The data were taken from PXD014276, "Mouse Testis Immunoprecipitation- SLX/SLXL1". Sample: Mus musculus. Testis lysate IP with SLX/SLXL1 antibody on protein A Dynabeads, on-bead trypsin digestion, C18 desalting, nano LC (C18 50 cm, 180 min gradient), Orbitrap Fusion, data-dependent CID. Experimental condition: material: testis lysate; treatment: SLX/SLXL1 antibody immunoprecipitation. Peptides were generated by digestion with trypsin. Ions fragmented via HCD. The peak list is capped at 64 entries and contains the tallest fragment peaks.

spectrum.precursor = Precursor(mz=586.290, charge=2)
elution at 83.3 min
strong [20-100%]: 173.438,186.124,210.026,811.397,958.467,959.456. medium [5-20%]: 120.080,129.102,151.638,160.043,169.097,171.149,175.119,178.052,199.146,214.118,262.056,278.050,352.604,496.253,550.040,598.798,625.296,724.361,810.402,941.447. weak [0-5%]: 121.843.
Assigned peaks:
mz,ion
120.08,imm(F)
175.12,y1
186.12,a2
214.12,b2
496.25,y4
625.30,y5
724.36,y6
811.40,y7
941.45,y8-NH3
958.47,y8
Best candidate: NVFSVETGYR
How sure: 99%
Formula: C52H78N14O17; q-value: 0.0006; Protein match: Polyglutamylase complex subunit TTLL1 (Ttll1, Q91V51); Location: 46-55; Taxon: Mus musculus; Measured neutral mass: 1170.565 Da; Residues the ladder does not order: N1-V2, T7-Y9